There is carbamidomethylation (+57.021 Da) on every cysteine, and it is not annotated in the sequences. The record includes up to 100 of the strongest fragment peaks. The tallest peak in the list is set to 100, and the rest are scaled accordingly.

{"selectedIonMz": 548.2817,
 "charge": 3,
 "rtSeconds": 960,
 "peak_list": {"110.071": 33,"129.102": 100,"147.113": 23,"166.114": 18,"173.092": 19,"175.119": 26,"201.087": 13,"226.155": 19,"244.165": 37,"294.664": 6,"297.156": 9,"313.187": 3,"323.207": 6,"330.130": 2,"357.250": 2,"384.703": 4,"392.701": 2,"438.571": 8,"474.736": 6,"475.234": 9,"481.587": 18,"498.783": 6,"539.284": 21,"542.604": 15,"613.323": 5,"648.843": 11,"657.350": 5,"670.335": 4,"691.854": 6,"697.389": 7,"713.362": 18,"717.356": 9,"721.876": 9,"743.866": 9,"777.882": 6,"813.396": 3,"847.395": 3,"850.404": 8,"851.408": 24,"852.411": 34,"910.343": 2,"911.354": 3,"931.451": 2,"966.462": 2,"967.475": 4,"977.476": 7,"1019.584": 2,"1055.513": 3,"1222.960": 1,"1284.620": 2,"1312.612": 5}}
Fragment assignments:
- y(1), 175.119
- y(2)++, 166.114
- y(4)++, 294.664
- y(10)++, 657.350
- y(10)+++, 438.571
- y(11)++, 721.876
- y(11)+++, 481.587
- b(2), 201.087
- b(3), 330.130
- b(9), 1055.513
- b(11), 1312.612
- y(9)-NH3++, 613.323
- y(10)-NH3++, 648.843
- y(11)-NH3++, 713.362
- y(12)-NH3++, 777.882
- a(2), 173.092
- a(11), 1284.620
- p-NH3+++, 542.604
Rank 1: AEEAQRQLEQERR, 99%
Elemental formula: C65H111N25O25
Error: +3.0 ppm
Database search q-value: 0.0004
Protein: Drebrin-like protein (DBNL, Q9UJU6)
Position in protein: 198-210
Order not shown by the fragments: A1-E2, A4-E9, Q10-E11

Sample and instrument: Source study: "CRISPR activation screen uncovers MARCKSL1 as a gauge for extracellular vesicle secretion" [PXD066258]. Sample species: Homo sapiens. The protease used was trypsin. Fragmentation by HCD.